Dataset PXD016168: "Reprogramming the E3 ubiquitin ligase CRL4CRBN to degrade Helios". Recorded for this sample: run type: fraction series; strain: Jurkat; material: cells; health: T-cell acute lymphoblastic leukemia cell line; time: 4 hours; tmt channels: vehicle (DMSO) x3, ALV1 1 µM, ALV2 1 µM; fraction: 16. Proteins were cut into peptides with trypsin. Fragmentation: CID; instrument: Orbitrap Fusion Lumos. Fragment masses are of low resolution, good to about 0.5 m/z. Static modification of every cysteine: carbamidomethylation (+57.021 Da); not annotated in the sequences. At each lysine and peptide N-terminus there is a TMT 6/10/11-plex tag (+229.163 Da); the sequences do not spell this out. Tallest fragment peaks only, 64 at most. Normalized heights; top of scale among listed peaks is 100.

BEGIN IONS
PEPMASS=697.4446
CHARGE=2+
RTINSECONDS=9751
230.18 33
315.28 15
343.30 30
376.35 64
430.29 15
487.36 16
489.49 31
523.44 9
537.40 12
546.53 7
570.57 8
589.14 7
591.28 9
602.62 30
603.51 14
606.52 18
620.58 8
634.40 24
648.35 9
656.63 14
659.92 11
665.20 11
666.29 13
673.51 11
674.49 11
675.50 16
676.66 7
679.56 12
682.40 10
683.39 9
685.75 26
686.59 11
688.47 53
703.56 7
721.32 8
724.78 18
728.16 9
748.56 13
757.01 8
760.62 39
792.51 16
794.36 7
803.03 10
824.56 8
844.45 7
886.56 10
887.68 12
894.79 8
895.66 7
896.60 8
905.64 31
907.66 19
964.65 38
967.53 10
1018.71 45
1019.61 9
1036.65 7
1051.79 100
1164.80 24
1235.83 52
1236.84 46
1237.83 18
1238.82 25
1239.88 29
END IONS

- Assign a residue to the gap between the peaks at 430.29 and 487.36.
  The spacing comes out at 57.07. That corresponds to glycine (G), residue mass 57.02.

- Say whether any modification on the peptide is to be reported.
  No, there is none to report.

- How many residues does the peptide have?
  Number of residues: 9.

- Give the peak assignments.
  376.35 = y1 +K, 489.49 = y2 +L, 602.62 = y3 +L, 703.56 = y4 +T, 760.62 = y5 +G, 907.66 = y6 +F, 964.65 = y7 +G, 1051.79 = y8 +S, 343.30 = b1 +I, 430.29 = b2 +S, 487.36 = b3 +G, 634.40 = b4 +F, 792.51 = b6 +GT, 905.64 = b7 +L, 1018.71 = b8 +L, 673.51 = b5-H2O, 887.68 = b7-H2O, 315.28 = a1, 688.47 = precursor-H2O++, 603.51 = y3 isotope, 1019.61 = b8 isotope

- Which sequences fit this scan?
  ISGFGTLLK, 99%